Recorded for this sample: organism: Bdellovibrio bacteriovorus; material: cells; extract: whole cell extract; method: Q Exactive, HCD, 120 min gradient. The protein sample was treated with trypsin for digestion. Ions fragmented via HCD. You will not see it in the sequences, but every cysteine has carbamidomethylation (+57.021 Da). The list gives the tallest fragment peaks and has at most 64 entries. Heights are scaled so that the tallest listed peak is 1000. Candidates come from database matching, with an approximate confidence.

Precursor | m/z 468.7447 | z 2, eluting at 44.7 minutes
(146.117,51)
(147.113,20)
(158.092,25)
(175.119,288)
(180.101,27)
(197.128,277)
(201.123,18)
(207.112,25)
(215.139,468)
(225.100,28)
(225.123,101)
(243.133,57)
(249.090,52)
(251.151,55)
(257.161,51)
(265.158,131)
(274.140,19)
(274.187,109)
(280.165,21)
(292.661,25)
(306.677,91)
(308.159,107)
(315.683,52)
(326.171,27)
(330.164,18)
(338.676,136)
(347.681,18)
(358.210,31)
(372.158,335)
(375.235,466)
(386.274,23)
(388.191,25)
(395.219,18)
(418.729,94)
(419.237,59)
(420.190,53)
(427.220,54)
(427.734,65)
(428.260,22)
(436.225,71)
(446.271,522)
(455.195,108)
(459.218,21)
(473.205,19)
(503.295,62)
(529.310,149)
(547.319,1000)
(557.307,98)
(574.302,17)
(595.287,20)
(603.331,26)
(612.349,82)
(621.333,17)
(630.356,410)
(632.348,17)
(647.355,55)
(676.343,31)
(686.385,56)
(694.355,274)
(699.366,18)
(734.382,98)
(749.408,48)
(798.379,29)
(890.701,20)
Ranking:
- ELM(+15.99)TATVR, almost certain, 99%
Formula: C38H69N11O14S; Monoisotopic mass: 935.4746 Da; Error: +0.2 ppm; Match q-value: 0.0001; Protein match: Acetyl-CoA acetyltransferase (B9G79_08785, A0A1Z3N869); Protein positions: 34-41; Taxon: Bdellovibrio bacteriovorus
Peak assignments:
(146.117,51) <none>
(147.113,20) <none>
(158.092,25) <y(1)-NH3>
(175.119,288) <y(1)>
(180.101,27) <none>
(197.128,277) <none>
(201.123,18) <internal TV>
(207.112,25) <none>
(215.139,468) <a(2)>
(225.100,28) <none>
(225.123,101) <b(2)-H2O>
(243.133,57) <b(2)>
(249.090,52) <internal M(+15.99)T>
(251.151,55) <none>
(257.161,51) <y(2)-NH3>
(265.158,131) <y(5)-H2O++>
(274.140,19) <internal TAT>
(274.187,109) <y(2)>
(280.165,21) <none>
(292.661,25) <none>
(306.677,91) <none>
(308.159,107) <none>
(315.683,52) <y(6)-CH4SO++>
(326.171,27) <b(3)-CH4SO>
(330.164,18) <none>
(338.676,136) <y(6)-H2O++>
(347.681,18) <y(6)++>
(358.210,31) <y(3)-NH3>
(372.158,335) <b(3)-H2O>
(375.235,466) <y(3)>
(386.274,23) <none>
(388.191,25) <none>
(395.219,18) <y(7)-H2O++>
(418.729,94) <none>
(419.237,59) <none>
(420.190,53) <none>
(427.220,54) <b(4)-CH4SO>
(427.734,65) <none>
(428.260,22) <y(4)-H2O>
(436.225,71) <none>
(446.271,522) <y(4)>
(455.195,108) <none>
(459.218,21) <none>
(473.205,19) <b(4)-H2O>
(503.295,62) <none>
(529.310,149) <y(5)-H2O>
(547.319,1000) <y(5)>
(557.307,98) <none>
(574.302,17) <none>
(595.287,20) <none>
(603.331,26) <none>
(612.349,82) <none>
(621.333,17) <none>
(630.356,410) <y(6)-CH4SO>
(632.348,17) <none>
(647.355,55) <none>
(676.343,31) <y(6)-H2O>
(686.385,56) <none>
(694.355,274) <y(6)>
(699.366,18) <none>
(734.382,98) <none>
(749.408,48) <none>
(798.379,29) <none>
(890.701,20) <none>